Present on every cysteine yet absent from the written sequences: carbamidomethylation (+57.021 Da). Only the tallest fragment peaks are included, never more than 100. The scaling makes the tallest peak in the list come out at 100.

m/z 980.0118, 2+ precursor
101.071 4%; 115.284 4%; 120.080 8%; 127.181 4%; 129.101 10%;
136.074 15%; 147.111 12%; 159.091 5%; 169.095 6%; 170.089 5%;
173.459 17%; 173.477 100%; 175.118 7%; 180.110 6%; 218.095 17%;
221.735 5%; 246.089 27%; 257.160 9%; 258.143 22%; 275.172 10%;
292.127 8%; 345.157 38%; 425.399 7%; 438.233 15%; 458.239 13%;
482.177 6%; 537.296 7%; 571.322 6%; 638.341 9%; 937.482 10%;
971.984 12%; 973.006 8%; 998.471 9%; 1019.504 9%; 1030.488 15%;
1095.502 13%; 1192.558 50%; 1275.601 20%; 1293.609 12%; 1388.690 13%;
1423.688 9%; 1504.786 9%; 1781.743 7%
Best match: NMVLLINHEAWTVYQK, confident, 99%
Elemental formula: C90H139N23O24S; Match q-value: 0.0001
Fragment matches: 101.071 -> imm Q | 129.101 -> y1-H2O | 136.074 -> imm Y | 147.111 -> y1 | 159.091 -> imm W | 218.095 -> a2 | 246.089 -> b2 | 257.160 -> y2-H2O | 258.143 -> y2-NH3 | 275.172 -> y2 | 345.157 -> b3 | 438.233 -> y3 | 458.239 -> b4 | 537.296 -> y4 | 571.322 -> b5 | 638.341 -> y5 | 1275.601 -> y10 | 1388.690 -> y11

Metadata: The specimen is from Labeo rohita. The sample: material: intestine tissue; treatment: vehicle (PBS injection); time: 48 hours post infection. Enzyme used for proteolysis: trypsin. How were the spectra acquired? On Orbitrap Fusion, using HCD.